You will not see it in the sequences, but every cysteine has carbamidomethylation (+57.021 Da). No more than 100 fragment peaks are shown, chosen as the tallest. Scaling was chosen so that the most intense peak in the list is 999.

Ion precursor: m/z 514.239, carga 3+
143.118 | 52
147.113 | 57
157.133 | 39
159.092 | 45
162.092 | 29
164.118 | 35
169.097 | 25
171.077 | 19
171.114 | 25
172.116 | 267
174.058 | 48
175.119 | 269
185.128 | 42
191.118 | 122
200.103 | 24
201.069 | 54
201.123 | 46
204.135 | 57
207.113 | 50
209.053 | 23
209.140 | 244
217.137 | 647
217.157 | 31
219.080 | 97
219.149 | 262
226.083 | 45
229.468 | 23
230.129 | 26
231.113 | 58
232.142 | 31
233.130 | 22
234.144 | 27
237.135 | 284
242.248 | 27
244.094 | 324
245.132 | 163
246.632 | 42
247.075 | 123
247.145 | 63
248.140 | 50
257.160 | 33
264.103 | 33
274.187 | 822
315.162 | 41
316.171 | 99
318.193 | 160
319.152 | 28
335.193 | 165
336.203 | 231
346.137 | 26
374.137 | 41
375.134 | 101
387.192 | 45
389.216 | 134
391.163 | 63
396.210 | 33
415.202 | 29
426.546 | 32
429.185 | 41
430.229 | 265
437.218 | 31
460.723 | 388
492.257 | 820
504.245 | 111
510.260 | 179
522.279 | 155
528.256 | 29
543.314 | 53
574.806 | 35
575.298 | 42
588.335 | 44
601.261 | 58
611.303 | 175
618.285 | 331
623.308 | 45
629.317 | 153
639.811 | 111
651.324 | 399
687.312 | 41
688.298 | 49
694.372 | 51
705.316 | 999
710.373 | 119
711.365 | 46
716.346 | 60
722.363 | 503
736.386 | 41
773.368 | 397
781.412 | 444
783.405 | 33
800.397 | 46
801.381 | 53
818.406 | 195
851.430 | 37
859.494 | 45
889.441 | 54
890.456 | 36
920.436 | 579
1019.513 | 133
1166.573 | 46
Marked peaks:
175.12	y1
232.14	y2
492.26	y4
246.63	y4^2
629.32	y5
315.16	y5^2
716.35	y6
773.37	y7
387.19	y7^2
920.44	y8
460.72	y8^2
1019.51	y9
510.26	y9^2
1166.57	y10
247.08	b2
375.13	b3
219.08	a2
391.16	internal DQF
Interpretation: MDQFVFGSHPYGR
Certainty: near certain, 99%
Other candidates: none in contention
Chemical formula: C70H97N19O19S; Share of listed intensity explained: 26%; Bonds covered: 10 of 12; Organism: Bdellovibrio bacteriovorus; Residues the ladder does not order: M1-D2, P10-Y11
Probably co-isolated: HVVWEALSNDDVR, 3+, precursor 513.92. Ions: b2 237.14, y2 274.19, b3 336.20, y3 389.22, y4 504.25, y5 618.29, b5 651.32, y6 705.32, b6 722.36, y7 818.41, y8 889.44

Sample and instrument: Recorded for this sample: organism: Bdellovibrio bacteriovorus; material: cells; extract: whole cell extract; method: Q Exactive, HCD, 120 min gradient. Enzymatic digestion was performed using trypsin. Acquired with HCD fragmentation.